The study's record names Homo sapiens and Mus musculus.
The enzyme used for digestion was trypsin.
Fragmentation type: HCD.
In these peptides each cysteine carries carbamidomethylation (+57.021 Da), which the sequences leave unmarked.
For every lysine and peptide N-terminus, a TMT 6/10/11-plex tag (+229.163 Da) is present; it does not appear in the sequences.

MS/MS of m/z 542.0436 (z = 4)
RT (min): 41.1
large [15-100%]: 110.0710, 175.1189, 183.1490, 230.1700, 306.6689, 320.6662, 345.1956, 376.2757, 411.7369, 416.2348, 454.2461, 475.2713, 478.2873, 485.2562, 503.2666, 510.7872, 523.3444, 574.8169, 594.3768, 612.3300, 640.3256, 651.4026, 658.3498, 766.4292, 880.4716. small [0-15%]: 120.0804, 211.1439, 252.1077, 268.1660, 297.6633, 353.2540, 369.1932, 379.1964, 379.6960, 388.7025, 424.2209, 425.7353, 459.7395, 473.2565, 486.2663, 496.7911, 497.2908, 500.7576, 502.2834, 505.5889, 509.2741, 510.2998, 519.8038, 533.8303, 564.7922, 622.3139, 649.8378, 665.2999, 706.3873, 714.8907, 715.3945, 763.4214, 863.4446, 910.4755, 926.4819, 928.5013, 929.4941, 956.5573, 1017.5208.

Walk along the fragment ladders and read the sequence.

In neutral form, the 4+ precursor at m/z 542.0436 has a mass of 2164.145 Da.

Beginning at water plus a proton (19.018), read the y ions from the C-terminus:
y1 376.2757: +357.2579 = K(+229.16)
y2 523.3444: +147.0687 = F
y3 594.3768: +71.0324 = A
y4 651.4026: +57.0258 = G
y5 766.4292: +115.0266 = D
y6 880.4716: +114.0424 = N
MH+ minus the last y ion: 1284.68 = an unassigned stretch

The b series goes from the N-terminus, and its starting value is a proton (1.007):
b1 345.1956: +344.1883 = D with the terminal +229.16
b2 416.2348: +71.0392 = A
b3 503.2666: +87.0318 = S
b4 640.3256: +137.0590 = H

The complement of y 880.4716 lies 645.36 from b 640.3256: an unassigned stretch

Partial sequence: DASH<645.36>NDGAFK.

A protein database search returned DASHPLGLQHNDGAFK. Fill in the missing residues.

- PLGLQH: calculated 645.360, observed 645.36
Whole peptide: calculated 2164.143 Da, measured 2164.145.

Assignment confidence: 0.99
Fragment annotation:
- b3, 503.2666
- b4, 640.3256
- H immonium, 110.0710
- y1, 376.2757
- y2, 523.3444
- y4, 651.4026
- intact tag, 230.1700
- a4, 612.3300
- internal PL-28, 183.1490
- b7^2, 454.2461
- y5, 766.4292
- b4^2, 320.6662
- b8^2, 510.7872
- y6, 880.4716
- b2, 416.2348
- y3, 594.3768
- b9^2, 574.8169
- b3-18, 485.2562
- b1, 345.1956
- a3, 475.2713
- y10^2, 658.3498
- y7^2, 509.2741
- internal PLG, 268.1660
- y10-17^2, 649.8378
- b4-18, 622.3139
- y11^2 iso1, 715.3945
- internal PL, 211.1439
- y11^2, 714.8907
- y12^2, 763.4214
- b6^2, 425.7353
- F immonium, 120.0804
- b5^2, 369.1932
- y6-17, 863.4446
- internal HN, 252.1077
- y7-17^2, 500.7576
- y11-17^2, 706.3873
- b12^3, 505.5889